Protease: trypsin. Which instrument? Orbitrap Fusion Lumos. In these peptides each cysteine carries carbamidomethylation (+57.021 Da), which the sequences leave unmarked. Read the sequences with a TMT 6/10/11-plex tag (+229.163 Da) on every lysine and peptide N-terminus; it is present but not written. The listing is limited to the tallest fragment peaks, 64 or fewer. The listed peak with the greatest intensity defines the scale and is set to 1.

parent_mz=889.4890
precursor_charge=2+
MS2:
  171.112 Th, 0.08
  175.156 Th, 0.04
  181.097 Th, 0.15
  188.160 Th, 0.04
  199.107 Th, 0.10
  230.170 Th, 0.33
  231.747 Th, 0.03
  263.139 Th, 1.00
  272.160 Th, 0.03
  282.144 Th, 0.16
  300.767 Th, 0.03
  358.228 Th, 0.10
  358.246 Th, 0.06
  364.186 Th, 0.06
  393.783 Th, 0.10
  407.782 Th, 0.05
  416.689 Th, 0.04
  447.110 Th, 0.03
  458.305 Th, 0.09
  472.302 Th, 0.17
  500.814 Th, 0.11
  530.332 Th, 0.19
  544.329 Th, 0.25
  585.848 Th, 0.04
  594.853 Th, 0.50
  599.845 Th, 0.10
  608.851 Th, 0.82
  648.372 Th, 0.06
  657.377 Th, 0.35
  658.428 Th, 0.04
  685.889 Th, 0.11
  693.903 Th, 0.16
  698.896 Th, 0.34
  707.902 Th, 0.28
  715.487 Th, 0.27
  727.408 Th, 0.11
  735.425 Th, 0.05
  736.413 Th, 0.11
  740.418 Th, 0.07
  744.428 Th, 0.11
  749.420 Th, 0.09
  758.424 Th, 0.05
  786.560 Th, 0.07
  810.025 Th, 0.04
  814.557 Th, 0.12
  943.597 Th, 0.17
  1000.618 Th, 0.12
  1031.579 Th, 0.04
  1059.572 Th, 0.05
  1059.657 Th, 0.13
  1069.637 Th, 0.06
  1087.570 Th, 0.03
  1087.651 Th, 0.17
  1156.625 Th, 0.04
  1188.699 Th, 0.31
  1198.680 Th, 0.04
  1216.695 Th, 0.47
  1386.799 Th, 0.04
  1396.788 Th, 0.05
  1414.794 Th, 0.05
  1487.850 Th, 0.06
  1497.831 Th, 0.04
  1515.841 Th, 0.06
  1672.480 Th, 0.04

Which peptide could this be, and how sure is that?
QKVEGSEPTTPF
Chance of being right: 0.99

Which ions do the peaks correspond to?
171.112 -> int. PT-CO, 181.097 -> int. PT-H2O, 199.107 -> int. PT, 230.170 -> whole tag, 263.139 -> y(2), 358.228 -> b(1), 364.186 -> y(3), 544.329 -> b(6)(2+), 599.845 -> b(7)-H2O(2+), 608.851 -> b(7)(2+), 648.372 -> b(8)-H2O(2+), 657.377 -> b(8)(2+), 698.896 -> b(9)-H2O(2+), 707.902 -> b(9)(2+), 715.487 -> b(2), 749.420 -> b(10)-H2O(2+), 758.424 -> b(10)(2+), 786.560 -> a(3), 814.557 -> b(3), 943.597 -> b(4), 1000.618 -> b(5), 1059.657 -> a(6), 1069.637 -> b(6)-H2O, 1087.651 -> b(6), 1188.699 -> a(7), 1198.680 -> b(7)-H2O, 1216.695 -> b(7), 1386.799 -> a(9), 1396.788 -> b(9)-H2O, 1414.794 -> b(9), 1487.850 -> a(10), 1497.831 -> b(10)-H2O, 1515.841 -> b(10)

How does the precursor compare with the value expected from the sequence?
We calculate m/z 889.4905, so the error is -1.6 ppm.

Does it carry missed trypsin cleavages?
1, after K2.

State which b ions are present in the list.
b1, b2, b3, b4, b5, b6, b7, b8, b9 and b10.